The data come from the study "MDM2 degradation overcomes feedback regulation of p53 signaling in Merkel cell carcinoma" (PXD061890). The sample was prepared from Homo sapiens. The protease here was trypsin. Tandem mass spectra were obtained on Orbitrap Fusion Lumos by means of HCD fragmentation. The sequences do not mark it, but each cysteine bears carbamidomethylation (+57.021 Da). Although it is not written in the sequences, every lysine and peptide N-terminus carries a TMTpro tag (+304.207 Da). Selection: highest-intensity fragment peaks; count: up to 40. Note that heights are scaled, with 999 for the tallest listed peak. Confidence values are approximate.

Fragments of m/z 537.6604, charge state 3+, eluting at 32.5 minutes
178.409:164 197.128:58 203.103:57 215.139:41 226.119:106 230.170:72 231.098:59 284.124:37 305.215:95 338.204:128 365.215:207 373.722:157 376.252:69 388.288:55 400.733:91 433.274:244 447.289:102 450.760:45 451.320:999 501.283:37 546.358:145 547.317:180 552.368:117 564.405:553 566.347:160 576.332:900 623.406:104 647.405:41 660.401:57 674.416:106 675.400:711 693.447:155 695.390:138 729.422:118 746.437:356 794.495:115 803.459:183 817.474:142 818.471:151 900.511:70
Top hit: AAEVAATEIK (prob. 0.99)
Formula: C59[13C]14H125N13[15N]4O22
Calculated mass: 1609.9536 Da
Mass error: +3.6 ppm
Measured neutral mass: 1609.959 Da
Assigned peaks: 203.103 int. TE-CO | 231.098 int. TE | 305.215 cleaved tag | 376.252 b1 | 433.274 y5 2+ | 447.289 b2 | 451.320 y1 | 564.405 y2 | 576.332 b3 | 647.405 a4 | 675.400 b4 | 693.447 y3 | 746.437 b5 | 794.495 y4 | 817.474 b6 | 900.511 b7-H2O